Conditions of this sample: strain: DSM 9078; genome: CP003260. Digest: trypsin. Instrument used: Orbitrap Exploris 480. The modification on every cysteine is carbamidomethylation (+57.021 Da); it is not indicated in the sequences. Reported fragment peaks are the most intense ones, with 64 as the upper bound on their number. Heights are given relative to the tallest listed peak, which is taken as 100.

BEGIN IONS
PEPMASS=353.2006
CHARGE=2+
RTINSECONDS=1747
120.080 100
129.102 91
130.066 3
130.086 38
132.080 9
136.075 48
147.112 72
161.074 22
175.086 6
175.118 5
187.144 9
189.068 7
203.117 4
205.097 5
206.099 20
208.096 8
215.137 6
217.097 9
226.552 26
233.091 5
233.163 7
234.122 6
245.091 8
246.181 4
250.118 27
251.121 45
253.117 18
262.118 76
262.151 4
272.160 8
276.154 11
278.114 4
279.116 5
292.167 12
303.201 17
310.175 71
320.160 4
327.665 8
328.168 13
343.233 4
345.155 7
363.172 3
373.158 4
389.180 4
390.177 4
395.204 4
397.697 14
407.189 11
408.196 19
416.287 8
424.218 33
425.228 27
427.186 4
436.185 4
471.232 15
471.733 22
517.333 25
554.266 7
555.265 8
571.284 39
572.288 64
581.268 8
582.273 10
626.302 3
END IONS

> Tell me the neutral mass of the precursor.
Neutral mass = 2 × (m/z − 1.00728) = 704.387 Da.

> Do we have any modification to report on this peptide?
No, none.

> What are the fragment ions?
m/z 147.112: y(1)
m/z 246.181: y(2)
m/z 303.201: y(3)
m/z 416.287: y(4)
m/z 517.333: y(5)
m/z 189.068: b(2)
m/z 129.102: y(1)-H2O
m/z 130.086: y(1)-NH3
m/z 161.074: a(2)
m/z 262.118: a(3)
m/z 272.160: internal TIG

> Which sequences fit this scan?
{"GMTIGVK": 0.99}